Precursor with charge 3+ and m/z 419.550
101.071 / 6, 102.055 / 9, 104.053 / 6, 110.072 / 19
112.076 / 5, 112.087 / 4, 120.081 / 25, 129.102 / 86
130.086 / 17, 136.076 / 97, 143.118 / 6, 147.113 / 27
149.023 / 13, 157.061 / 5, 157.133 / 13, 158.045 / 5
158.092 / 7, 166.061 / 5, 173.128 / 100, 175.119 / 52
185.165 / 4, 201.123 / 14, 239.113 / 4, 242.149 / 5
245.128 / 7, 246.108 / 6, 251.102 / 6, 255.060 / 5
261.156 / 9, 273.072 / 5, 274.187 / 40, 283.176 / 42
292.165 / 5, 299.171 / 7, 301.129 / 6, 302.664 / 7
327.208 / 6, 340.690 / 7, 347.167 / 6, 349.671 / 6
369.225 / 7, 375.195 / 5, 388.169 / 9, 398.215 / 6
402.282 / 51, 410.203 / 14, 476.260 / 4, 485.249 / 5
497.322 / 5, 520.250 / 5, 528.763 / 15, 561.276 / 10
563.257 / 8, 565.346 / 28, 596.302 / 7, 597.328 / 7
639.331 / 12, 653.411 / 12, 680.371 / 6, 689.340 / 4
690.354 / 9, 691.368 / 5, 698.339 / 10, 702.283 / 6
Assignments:
| m/z | ion |
|---|---|
| 147.113 | y1 +K |
| 261.156 | y2 +N |
| 398.215 | y3 +H |
| 561.276 | y4 +Y |
| 698.339 | y5 +H |
| 349.671 | y5²⁺ |
| 485.249 | y8²⁺ +GTI |
| 528.763 | y9²⁺ +S |
| 201.123 | b2 +SL |
| 129.102 | y1-H2O |
| 130.086 | y1-NH3 |
| 520.250 | y9-NH3²⁺ |
| 173.128 | a2 |
| 246.108 | internal SGT |
| 110.072 | immonium H |
| 136.076 | immonium Y |
First choice: SLSGTIHYHNK (firm)
Formula: C55H85N17O17
Calculated monoisotopic mass: 1255.6309 Da
Share of listed intensity explained: 46%
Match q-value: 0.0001
Organism: Mus musculus
Measured neutral mass: 1255.628 Da
Order taken from the database: S1-L2, G4-I6

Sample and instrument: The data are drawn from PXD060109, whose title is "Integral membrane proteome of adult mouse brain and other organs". Sample from Mus musculus. Cleaved with trypsin.